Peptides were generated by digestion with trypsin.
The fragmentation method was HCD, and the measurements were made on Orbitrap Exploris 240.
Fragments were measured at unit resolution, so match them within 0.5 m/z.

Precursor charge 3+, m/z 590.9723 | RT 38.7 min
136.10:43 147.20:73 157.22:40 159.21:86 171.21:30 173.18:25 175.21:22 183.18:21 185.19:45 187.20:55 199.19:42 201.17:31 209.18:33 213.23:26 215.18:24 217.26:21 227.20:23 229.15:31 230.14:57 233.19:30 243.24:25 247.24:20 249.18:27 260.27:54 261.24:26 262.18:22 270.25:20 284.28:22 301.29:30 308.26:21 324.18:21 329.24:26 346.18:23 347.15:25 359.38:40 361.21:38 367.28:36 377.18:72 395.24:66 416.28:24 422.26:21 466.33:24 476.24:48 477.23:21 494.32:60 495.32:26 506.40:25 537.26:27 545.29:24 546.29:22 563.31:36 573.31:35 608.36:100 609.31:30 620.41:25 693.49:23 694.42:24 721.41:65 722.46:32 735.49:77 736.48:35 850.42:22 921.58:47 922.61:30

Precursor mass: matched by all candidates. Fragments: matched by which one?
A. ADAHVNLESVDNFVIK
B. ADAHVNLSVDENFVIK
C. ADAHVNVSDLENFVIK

A = ADAHVNLESVDNFVIK.

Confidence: 99%
Peaks accounted for: 608.36 b6, 159.21 a2, 735.49 y6, 147.20 y1, 395.24 b4, 721.41 b7, 494.32 b5, 230.14 a3, 187.20 b2, 260.27 y2, 921.58 y8, 359.38 y3, 361.21 b7++, 736.48 y6 M+1, 722.46 b7 M+1, 922.61 y8 M+1, 609.31 b6 M+1, 495.32 b5 M+1, 506.40 y4, 243.24 y2-NH3, 620.41 y5, 466.33 a5, 693.49 a7, 850.42 b8 or y15++